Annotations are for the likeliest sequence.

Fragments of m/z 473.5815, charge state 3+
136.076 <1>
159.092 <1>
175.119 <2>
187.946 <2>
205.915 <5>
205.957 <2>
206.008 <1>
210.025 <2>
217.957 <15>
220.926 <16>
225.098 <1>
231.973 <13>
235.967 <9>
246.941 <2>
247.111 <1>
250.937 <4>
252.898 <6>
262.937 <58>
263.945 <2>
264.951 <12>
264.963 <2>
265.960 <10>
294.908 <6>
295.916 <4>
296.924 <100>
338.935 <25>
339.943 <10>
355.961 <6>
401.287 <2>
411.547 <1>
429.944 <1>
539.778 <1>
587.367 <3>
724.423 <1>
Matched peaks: y1 at 175.119 | y3 at 401.287 | y4 at 587.367 | y5 at 724.423 | y10+++ at 411.547 | y9-NH3++ at 539.778 | W immonium at 159.092
Sequence: VSHQAGDHWLIR (0.90)
Modifications: none | Molecular formula: C63H95N21O17 | Backbone bonds with an ion: 5 of 11 | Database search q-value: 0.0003 | Protein: Major vault protein (MVP, Q14764)

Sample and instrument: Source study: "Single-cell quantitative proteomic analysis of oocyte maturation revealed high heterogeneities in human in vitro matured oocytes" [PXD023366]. Sample species: Homo sapiens. Conditions of this sample: material: oocyte (single cell); time: metaphase II; treatment: in vitro maturation. The protease here was trypsin. Instrument used: Q Exactive HF. Fragmentation used: HCD.